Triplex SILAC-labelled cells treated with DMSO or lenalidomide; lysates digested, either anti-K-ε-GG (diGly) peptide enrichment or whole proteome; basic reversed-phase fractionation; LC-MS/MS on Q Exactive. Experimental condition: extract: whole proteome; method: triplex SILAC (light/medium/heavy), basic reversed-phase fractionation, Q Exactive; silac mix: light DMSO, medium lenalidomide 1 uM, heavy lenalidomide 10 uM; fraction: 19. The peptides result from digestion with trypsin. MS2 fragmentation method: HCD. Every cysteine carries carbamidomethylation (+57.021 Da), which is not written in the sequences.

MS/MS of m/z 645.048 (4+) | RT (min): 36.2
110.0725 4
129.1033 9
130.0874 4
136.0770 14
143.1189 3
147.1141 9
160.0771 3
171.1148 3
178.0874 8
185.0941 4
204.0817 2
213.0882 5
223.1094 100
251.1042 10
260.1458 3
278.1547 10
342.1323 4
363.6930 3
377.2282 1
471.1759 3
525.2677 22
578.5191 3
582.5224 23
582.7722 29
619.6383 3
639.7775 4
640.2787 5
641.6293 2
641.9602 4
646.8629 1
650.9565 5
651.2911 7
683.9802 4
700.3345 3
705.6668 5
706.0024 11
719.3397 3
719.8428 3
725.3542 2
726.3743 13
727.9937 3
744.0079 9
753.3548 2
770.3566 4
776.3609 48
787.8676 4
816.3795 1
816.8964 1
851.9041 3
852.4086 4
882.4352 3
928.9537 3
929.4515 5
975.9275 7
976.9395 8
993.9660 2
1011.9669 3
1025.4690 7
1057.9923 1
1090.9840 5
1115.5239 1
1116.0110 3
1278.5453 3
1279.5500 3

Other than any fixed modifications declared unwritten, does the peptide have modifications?
Nope.

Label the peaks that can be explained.
147.1141 (y(1)), 278.1547 (y(2)), 377.2282 (y(3)), 525.2677 (y(8) 2+), 719.3397 (y(11) 2+), 787.8676 (y(12) 2+), 928.9537 (y(15) 2+), 619.6383 (y(15) 3+), 1057.9923 (y(17) 2+), 705.6668 (y(17) 3+), 1115.5239 (y(18) 2+), 744.0079 (y(18) 3+), 776.3609 (y(19) 3+), 582.5224 (y(19) 4+), 251.1042 (b(2)), 129.1033 (y(1)-H2O), 130.0874 (y(1)-NH3), 260.1458 (y(2)-H2O), 223.1094 (a(2)), 185.0941 (PD-CO internal), 213.0882 (PD internal), 342.1323 (PDE internal), 471.1759 (PDEE internal), 110.0725 (imm(H)), 136.0770 (imm(Y)), 582.7722 (y(19) 4+ iso1), 706.0024 (y(17) 3+ iso1), 719.8428 (y(11) 2+ iso1), 929.4515 (y(15) 2+ iso1)

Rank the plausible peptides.
SYPDEEGPKHWSDSRYEHVMK
Probability: 0.99